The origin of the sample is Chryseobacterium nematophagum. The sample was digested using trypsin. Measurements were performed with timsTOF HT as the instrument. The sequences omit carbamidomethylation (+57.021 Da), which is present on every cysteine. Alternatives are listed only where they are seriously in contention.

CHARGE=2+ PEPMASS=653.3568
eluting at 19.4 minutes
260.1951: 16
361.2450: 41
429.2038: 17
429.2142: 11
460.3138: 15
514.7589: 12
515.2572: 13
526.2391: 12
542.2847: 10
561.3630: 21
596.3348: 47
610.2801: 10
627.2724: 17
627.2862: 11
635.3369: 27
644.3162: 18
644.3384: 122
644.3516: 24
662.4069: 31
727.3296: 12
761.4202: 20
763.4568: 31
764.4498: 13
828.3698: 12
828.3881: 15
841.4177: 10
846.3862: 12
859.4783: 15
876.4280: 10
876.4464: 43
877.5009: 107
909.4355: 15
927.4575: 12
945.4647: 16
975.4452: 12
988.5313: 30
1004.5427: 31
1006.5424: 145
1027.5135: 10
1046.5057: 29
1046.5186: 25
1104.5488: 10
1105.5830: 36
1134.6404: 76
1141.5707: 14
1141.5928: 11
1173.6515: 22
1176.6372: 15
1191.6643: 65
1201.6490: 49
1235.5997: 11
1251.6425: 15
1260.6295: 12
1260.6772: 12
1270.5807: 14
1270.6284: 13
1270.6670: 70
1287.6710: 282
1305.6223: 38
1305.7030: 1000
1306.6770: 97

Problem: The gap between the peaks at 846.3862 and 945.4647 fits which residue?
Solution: gap=99.0785; residue=valine (V); residue mass=99.0684

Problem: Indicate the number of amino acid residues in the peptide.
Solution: Its length is 12 residues.

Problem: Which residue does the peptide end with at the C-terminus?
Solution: Lysine (K).

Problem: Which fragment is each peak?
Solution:
- 260.1951: y2 +LK
- 361.2450: y3 +T
- 460.3138: y4 +V
- 561.3630: y5 +T
- 662.4069: y6 +T
- 763.4568: y7 +T
- 877.5009: y8 +N
- 1006.5424: y9 +E
- 1134.6404: y10 +K
- 1191.6643: y11 +G
- 596.3348: y11 2+
- 429.2142: b4
- 846.3862: b8
- 945.4647: b9 +V
- 1046.5057: b10 +T
- 859.4783: y8-H2O
- 988.5313: y9-H2O
- 1173.6515: y11-H2O
- 627.2724: b6-NH3
- 727.3296: b7-H2O
- 828.3881: b8-H2O
- 927.4575: b9-H2O
- 514.7589: b10-H2O 2+
- 1141.5928: b11-H2O
- 644.3516: precursor-H2O 2+
- 1305.7030: precursor
- 515.2572: b10-H2O 2+ M+1

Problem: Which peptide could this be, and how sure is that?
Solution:
- NGKENTTTVTLK - confident, 99%

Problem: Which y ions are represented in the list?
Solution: y2, y3, y4, y5, y6, y7, y8, y9, y10 and y11.

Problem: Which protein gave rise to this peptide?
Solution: PDZ domain-containing protein (D1631_01575, A0A3M7TCH8), residues 391 to 402 (not unique: other genes encoding it, 1).

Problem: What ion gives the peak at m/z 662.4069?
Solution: The ion observed at m/z 662.4069 is y6. It represents the last 6 residues (TTVTLK), charge 1+.

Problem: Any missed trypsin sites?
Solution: 1 missed, following K3.